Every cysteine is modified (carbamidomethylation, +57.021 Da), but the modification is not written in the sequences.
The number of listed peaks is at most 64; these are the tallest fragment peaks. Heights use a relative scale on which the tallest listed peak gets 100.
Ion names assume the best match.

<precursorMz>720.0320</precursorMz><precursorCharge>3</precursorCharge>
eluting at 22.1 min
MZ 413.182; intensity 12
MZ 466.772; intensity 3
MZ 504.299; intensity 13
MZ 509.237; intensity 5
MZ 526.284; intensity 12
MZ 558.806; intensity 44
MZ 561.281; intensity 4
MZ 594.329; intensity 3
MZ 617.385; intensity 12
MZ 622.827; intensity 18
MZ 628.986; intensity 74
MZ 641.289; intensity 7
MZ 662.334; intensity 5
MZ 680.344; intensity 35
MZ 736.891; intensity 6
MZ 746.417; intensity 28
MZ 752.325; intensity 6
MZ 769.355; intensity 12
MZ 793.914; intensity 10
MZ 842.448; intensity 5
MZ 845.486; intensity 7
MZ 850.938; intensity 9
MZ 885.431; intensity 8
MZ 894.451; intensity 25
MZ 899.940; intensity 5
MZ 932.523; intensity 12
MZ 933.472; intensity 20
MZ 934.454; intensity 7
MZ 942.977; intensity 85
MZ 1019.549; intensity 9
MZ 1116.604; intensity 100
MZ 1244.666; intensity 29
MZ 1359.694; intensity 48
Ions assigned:
m/z 746.417: y6
m/z 845.486: y7
m/z 932.523: y8
m/z 1019.549: y9
m/z 1116.604: y10
m/z 558.806: y10++
m/z 594.329: y11++
m/z 1244.666: y12
m/z 622.827: y12++
m/z 1359.694: y13
m/z 680.344: y13++
m/z 736.891: y14++
m/z 793.914: y15++
m/z 850.938: y16++
m/z 894.451: y17++
m/z 942.977: y18++
m/z 628.986: y18+++
m/z 934.454: y18-NH3++
m/z 413.182: PSNN internal
m/z 641.289: PSNNID internal
Top candidate: SSVPSNNIDGAPSSVELSKNR
ID confidence: firm
Not ruled out: none
Mods: none
Elemental formula: C88H148N28O35
Theoretical neutral mass: 2157.0662 Da
Bonds covered: 13 of 20
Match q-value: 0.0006
Order taken from the database: S1-V3, E16-R21

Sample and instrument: The specimen is from Arabidopsis thaliana. The sample: material: rosette leaf, StrepTactin affinity eluate. Digestion was done with trypsin. Spectra were acquired on Q Exactive.